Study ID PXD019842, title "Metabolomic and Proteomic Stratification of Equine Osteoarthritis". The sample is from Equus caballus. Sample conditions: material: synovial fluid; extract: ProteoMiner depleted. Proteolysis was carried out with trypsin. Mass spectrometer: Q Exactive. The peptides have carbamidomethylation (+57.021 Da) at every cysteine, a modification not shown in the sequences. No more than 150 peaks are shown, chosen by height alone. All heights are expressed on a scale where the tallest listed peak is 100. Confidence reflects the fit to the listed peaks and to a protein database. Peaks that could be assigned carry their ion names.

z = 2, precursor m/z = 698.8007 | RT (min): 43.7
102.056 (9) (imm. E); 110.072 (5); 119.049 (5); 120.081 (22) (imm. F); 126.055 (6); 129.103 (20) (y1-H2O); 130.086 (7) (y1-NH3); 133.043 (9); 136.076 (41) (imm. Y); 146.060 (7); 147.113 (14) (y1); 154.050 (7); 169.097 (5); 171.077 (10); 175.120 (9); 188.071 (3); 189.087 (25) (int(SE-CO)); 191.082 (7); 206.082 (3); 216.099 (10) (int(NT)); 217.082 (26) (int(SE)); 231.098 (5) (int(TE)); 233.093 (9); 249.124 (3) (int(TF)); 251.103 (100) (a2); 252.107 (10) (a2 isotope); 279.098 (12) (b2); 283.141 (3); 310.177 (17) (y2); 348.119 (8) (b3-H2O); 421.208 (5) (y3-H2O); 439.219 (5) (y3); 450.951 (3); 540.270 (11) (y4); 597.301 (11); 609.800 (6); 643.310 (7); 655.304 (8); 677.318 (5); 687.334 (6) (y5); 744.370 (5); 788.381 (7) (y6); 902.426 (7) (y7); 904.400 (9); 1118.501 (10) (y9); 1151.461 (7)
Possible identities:
* DYSENTFTEYK (0.99)
Explained intensity: 71%
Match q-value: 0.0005
Neutral mass: 1395.587 Da
Specificity: one end was not made by the enzyme